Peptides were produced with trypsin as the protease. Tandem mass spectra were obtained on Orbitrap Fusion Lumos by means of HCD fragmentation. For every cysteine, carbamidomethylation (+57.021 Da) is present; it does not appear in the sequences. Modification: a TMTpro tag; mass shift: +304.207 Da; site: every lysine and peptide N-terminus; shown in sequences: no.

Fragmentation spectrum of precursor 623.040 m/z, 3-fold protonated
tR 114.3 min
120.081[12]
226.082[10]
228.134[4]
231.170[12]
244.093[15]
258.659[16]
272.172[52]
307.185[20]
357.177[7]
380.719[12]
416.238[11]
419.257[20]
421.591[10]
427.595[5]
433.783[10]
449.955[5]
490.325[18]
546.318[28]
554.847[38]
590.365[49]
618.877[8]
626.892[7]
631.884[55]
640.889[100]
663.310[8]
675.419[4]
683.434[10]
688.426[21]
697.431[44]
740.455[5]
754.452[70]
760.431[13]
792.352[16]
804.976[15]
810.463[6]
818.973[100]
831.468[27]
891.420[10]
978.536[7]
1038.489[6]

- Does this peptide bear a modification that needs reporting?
  Negative.

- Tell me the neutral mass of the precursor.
  M = (m/z − 1.00728) × 3 = 1866.098 Da.

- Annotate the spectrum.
    226.082 int(NE-H2O)
  228.134 int(IN)
  231.170 y2+
  244.093 int(NE)
  357.177 int(INE)
  433.783 b2++
  490.325 b3++
  554.847 b4++
  590.365 b5++
  631.884 b6-H2O++
  640.889 b6++
  688.426 b7-H2O++
  697.431 b7++
  754.452 b8++
  810.463 b9-NH3++
  818.973 b9++

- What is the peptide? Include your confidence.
  EKLEATINELV (prob. 0.98)

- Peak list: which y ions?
  y2.

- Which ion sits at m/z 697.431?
  m/z 697.431, ion b7++, the first 7 residues (EKLEATI), charge 2+.

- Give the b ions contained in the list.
  b2, b3, b4, b5, b6, b7, b8 and b9.